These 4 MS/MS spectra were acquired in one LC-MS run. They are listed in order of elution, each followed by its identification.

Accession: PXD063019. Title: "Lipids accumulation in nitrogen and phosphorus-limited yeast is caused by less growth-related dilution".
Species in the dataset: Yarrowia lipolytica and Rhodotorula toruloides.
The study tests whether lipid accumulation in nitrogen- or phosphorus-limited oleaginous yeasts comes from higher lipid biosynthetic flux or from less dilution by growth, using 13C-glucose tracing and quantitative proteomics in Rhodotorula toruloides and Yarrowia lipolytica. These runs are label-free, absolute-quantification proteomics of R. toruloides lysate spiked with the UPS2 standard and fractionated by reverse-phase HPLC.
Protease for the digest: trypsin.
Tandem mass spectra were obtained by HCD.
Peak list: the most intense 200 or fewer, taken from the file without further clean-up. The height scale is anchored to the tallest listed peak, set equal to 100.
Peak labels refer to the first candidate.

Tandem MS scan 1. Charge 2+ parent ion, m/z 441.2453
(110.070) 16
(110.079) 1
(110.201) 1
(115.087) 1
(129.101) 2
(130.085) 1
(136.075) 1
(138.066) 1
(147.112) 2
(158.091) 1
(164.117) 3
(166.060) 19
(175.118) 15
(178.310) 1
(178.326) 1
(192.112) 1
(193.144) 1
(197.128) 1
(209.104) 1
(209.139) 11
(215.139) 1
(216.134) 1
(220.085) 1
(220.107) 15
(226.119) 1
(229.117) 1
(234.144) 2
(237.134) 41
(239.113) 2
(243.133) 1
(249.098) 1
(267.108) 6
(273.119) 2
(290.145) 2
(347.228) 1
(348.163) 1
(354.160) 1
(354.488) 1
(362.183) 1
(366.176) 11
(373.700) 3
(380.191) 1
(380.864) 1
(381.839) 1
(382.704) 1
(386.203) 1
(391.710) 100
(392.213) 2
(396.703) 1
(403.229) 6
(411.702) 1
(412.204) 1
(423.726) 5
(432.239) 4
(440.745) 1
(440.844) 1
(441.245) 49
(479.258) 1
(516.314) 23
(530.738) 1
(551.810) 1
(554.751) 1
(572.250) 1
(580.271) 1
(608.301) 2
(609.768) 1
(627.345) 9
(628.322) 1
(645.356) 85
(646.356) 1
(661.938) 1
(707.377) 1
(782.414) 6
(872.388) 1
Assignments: 175.118 (y1), 290.145 (y2), 403.229 (y3), 516.314 (y4), 645.356 (y5), 782.414 (y6), 391.710 (y6²⁺), 237.134 (b2), 366.176 (b3), 479.258 (b4), 707.377 (b6), 158.091 (y1-NH3), 273.119 (y2-NH3), 386.203 (y3-NH3), 627.345 (y5-H2O), 628.322 (y5-NH3), 382.704 (y6-H2O²⁺), 348.163 (b3-H2O), 209.139 (a2), 432.239 (precursor-H2O²⁺), 441.245 (precursor²⁺), 215.139 (internal EL-CO), 229.117 (internal LD), 239.113 (internal HE-CO), 243.133 (internal EL), 249.098 (internal HE-H2O), 267.108 (internal HE), 362.183 (internal HEL-H2O), 380.191 (internal HEL), 110.070 (imm H), 392.213 (y6²⁺ isotope), 646.356 (y5 isotope)
Ranked matches:
* VHELLDR (confidence 99%)
PTMs: none

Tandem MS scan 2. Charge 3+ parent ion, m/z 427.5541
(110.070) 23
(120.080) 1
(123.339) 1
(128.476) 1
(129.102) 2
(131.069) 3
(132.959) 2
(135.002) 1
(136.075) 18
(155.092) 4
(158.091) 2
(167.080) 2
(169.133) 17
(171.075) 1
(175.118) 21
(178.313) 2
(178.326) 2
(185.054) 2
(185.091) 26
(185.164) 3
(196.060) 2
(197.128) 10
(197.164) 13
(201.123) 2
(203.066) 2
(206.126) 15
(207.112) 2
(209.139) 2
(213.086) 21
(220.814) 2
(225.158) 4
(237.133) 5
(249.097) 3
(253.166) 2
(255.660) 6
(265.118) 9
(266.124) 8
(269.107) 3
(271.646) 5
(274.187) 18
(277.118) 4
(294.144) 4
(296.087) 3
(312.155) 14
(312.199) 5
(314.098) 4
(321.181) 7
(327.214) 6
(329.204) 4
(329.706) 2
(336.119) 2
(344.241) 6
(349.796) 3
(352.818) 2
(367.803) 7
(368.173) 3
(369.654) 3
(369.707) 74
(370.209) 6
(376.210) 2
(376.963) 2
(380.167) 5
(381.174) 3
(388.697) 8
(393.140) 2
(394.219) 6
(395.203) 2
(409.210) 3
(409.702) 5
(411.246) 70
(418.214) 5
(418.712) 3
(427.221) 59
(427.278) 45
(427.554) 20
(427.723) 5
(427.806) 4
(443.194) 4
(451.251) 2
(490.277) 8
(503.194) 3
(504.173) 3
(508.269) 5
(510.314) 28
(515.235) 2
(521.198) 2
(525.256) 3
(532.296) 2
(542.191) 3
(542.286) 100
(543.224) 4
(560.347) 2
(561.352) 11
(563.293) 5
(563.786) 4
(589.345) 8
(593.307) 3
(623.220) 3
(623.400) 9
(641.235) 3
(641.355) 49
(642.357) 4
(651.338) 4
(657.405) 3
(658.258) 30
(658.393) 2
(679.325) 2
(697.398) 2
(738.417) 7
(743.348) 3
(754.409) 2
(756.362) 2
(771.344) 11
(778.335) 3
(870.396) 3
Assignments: 175.118 (y1), 274.187 (y2), 411.246 (y3), 206.126 (y3²⁺), 510.314 (y4), 255.660 (y4²⁺), 623.400 (y5), 312.199 (y5²⁺), 738.417 (y6), 451.251 (y7²⁺), 508.269 (y9²⁺), 380.167 (b4), 543.224 (b5), 658.258 (b6), 771.344 (b7), 870.396 (b8), 158.091 (y1-NH3), 394.219 (y3-NH3), 563.293 (y10-H2O²⁺), 563.786 (y10-NH3²⁺), 249.097 (b2-NH3), 641.235 (b6-NH3), 515.235 (a5), 743.348 (a7), 427.554 (precursor³⁺), 336.119 (internal GYD), 393.140 (internal GGYD), 110.070 (imm H), 136.075 (imm Y), 381.174 (b4 isotope)
Ranked matches:
* HQGGYDIVHVR (confidence 99%)
PTMs: none

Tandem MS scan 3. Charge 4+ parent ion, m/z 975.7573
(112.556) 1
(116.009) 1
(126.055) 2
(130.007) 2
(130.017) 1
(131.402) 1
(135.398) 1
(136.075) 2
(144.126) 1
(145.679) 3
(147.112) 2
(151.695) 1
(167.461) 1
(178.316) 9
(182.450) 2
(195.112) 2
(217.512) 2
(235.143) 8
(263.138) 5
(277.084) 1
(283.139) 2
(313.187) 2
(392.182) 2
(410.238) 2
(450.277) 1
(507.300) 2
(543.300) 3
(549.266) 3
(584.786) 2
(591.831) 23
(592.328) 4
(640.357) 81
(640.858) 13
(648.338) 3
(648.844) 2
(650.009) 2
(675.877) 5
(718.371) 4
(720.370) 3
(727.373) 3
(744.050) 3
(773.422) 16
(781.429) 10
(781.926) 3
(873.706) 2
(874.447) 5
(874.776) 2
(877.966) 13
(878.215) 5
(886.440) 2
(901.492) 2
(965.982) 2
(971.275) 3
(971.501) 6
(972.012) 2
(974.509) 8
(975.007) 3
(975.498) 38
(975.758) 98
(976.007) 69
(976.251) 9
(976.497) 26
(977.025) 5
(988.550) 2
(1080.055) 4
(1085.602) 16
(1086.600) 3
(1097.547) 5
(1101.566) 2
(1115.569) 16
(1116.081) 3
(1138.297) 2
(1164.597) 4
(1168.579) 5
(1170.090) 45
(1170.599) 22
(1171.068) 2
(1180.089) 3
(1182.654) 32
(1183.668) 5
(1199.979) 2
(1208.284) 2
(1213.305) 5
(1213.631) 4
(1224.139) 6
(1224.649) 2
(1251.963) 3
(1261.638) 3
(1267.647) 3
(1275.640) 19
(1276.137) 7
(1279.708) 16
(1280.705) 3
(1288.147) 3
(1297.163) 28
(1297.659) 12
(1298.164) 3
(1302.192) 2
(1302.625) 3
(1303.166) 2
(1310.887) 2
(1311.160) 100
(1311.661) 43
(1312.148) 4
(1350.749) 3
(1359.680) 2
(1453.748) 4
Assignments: 147.112 (y1), 773.422 (y7), 988.550 (y9), 1085.602 (y10), 543.300 (y10²⁺), 1182.654 (y11), 591.831 (y11²⁺), 1279.708 (y12), 640.357 (y12²⁺), 1350.749 (y13), 675.877 (y13²⁺), 781.429 (y15²⁺), 650.009 (y19³⁺), 1224.139 (y23²⁺), 1303.166 (y25²⁺), 877.966 (y34⁴⁺), 1213.305 (y35³⁺), 1267.647 (y36³⁺), 263.138 (b2), 392.182 (b3), 648.338 (b12²⁺), 1453.748 (b14), 727.373 (b14²⁺), 1170.090 (b22²⁺), 1275.640 (b24²⁺), 1311.160 (b25²⁺), 874.447 (b25³⁺), 1359.680 (b26²⁺), 971.501 (b28³⁺), 1251.963 (b36³⁺), 965.982 (y19-NH3²⁺), 718.371 (b14-H2O²⁺), 1302.625 (b25-NH3²⁺), 235.143 (a2), 975.758 (precursor⁴⁺), 195.112 (internal PP), 283.139 (internal PNA), 313.187 (internal PSK), 410.238 (internal PPSK), 136.075 (imm Y), 592.328 (y11²⁺ isotope), 640.858 (y12²⁺ isotope), 648.844 (b12²⁺ isotope), 781.926 (y15²⁺ isotope), 874.776 (b25³⁺ isotope), 878.215 (y34⁴⁺ isotope), 976.007 (precursor⁴⁺ isotope), 976.251 (precursor⁴⁺ 2nd isotope), 976.497 (precursor⁴⁺ 3rd isotope), 1086.600 (y10 isotope), 1170.599 (b22²⁺ isotope), 1213.631 (y35³⁺ isotope), 1224.649 (y23²⁺ isotope), 1276.137 (b24²⁺ isotope), 1280.705 (y12 isotope), 1311.661 (b25²⁺ isotope)
Ranked matches:
* VYEPPVRQPAASSAPFVRPSSDPNAPPPSKPPTMSLK (confidence 90%)
PTMs: none

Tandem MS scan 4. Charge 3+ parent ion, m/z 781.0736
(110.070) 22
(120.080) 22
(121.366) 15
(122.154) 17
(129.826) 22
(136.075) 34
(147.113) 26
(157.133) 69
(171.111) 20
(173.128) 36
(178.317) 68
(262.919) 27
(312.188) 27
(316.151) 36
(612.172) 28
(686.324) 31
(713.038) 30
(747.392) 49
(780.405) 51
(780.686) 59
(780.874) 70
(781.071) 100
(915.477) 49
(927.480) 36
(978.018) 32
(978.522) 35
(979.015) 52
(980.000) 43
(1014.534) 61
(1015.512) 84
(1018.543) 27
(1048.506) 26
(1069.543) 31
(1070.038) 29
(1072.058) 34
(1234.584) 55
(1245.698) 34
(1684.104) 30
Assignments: 147.113 (y1), 1234.584 (y10), 686.324 (y11²⁺), 915.477 (y15²⁺), 980.000 (y16²⁺), 1015.512 (y17²⁺), 1072.058 (y18²⁺), 747.392 (y19³⁺), 312.188 (b3), 1048.506 (b18²⁺), 171.111 (a2), 781.071 (precursor³⁺), 110.070 (imm H), 120.080 (imm F), 136.075 (imm Y)
Ranked matches:
* TPLAELVVFHPEQQYLDDVK (confidence 90%)
PTMs: none